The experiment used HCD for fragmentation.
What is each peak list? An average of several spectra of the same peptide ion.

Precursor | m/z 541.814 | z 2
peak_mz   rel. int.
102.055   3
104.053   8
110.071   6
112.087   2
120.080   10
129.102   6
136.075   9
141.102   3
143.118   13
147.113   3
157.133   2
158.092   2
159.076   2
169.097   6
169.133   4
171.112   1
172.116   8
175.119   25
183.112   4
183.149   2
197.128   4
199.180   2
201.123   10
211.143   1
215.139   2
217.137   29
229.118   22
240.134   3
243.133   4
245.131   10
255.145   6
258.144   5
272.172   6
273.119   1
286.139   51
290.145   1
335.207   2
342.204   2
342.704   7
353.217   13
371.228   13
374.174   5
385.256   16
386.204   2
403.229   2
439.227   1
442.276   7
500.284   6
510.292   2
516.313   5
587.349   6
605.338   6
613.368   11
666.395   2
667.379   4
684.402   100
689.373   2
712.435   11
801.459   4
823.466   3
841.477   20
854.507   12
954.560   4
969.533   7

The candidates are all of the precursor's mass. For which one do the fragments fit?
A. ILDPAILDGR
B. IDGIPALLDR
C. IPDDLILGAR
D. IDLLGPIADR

B. A count of matched b and y ions gives 5 for A, 11 for B, 4 for C and 7 for D.

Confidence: near certain, 99%
Fragment annotation: R-NH3 immonium (112.087); internal PA-CO (141.102); internal GI-CO (143.118); y1-NH3 (158.092); internal PA (169.097); internal GI (171.112); y1 (175.119); internal IP-CO (183.149); a2 (201.123); internal IP (211.143); b2 (229.118); a3 (258.144); y2-NH3 (273.119); b3 (286.139); y2 (290.145); internal LLD (342.204); y6++ (342.704); y3-NH3 (386.204); y3 (403.229); internal PALLD (510.292); y4 (516.313); y5 (587.349); y6-H2O (666.395); y6-NH3 (667.379); y6 (684.402); y8 (854.507); y9 (969.533)